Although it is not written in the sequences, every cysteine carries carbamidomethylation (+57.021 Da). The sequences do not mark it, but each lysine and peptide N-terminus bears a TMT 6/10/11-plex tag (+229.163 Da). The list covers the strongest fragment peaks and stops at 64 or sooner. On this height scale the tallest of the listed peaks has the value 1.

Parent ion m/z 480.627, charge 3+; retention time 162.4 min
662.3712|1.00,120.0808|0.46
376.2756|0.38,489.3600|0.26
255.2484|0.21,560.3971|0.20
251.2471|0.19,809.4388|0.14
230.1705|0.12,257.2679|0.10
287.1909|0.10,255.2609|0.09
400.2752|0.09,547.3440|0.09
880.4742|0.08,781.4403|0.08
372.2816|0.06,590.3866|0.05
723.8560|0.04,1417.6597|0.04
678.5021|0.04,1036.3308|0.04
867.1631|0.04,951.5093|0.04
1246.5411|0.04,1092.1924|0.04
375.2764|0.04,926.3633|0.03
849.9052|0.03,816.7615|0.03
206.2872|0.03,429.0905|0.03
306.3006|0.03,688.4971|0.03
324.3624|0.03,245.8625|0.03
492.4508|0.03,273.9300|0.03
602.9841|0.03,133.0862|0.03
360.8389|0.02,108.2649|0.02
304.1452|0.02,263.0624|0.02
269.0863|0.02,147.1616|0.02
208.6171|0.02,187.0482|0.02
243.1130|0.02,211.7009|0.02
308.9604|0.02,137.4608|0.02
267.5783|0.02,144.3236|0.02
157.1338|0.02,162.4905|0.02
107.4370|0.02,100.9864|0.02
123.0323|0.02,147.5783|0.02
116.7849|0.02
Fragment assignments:
mz,ion
376.2756,y1 +K
489.3600,y2 +L
560.3971,y3 +A
287.1909,b1 +G
400.2752,b2 +I
547.3440,b3 +F
662.3712,b4 +D
809.4388,b5 +F
880.4742,b6 +A
951.5093,b7 +A
372.2816,a2
781.4403,a5
120.0808,immonium F
230.1705,cleaved tag
Top hit: GIFDFAALK
Estimated probability: 99%
Modifications: only the fixed ones
Intensity explained: 63%
Bonds covered: 8 of 8
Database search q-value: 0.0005
From protein: Phosphoglucomutase 1 (A0A3Q2CA10)
Residues: 200-208
Species: Cyprinodon variegatus

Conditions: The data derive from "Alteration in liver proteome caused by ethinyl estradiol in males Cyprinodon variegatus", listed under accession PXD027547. This sample is of Cyprinodon variegatus origin. Conditions of this sample: run type: fraction series; material: liver; sex: male; TMT mix: 5 ethinyl estradiol 100 ng/L pools and 5 solvent control (DMSO) pools; time: 7 days exposure. Protease used: trypsin. Mass spectrometer used: LTQ Orbitrap Elite.